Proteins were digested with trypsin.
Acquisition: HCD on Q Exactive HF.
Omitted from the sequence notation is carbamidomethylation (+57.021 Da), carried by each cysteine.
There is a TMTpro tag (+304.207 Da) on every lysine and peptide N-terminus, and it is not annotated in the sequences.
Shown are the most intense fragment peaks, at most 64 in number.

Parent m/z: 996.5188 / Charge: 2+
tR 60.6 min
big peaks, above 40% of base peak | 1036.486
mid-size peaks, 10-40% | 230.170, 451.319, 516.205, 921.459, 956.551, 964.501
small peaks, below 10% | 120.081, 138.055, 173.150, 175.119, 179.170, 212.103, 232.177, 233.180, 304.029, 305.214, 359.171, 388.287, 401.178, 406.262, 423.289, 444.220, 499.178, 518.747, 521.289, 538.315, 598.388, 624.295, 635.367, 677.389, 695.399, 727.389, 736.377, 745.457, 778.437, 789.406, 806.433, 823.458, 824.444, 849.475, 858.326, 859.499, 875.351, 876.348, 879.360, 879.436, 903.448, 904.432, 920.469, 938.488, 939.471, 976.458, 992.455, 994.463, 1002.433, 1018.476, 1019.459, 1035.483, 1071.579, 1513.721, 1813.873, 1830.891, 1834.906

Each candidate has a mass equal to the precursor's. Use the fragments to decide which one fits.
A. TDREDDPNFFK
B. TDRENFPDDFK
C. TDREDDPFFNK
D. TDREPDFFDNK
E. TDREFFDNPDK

A fits best. For the b and y ions, the match counts are 15 for A, 8 for B, 12 for C, 6 for D and 6 for E.

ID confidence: high, 99%
Identified fragments:
451.319,y1
598.388,y2
745.457,y3
859.499,y4
956.551,y5
1071.579,y6
736.377,y9^2
406.262,b1
521.289,b2
677.389,b3
806.433,b4
921.459,b5
1036.486,b6
518.747,b6^2
624.295,b8^2
789.406,b4-NH3
903.448,b5-H2O
904.432,b5-NH3
1018.476,b6-H2O
1019.459,b6-NH3
778.437,a4
212.103,internal PN
359.171,internal PNF
401.178,internal DRE
516.205,internal DRED
120.081,immonium F
305.214,whole tag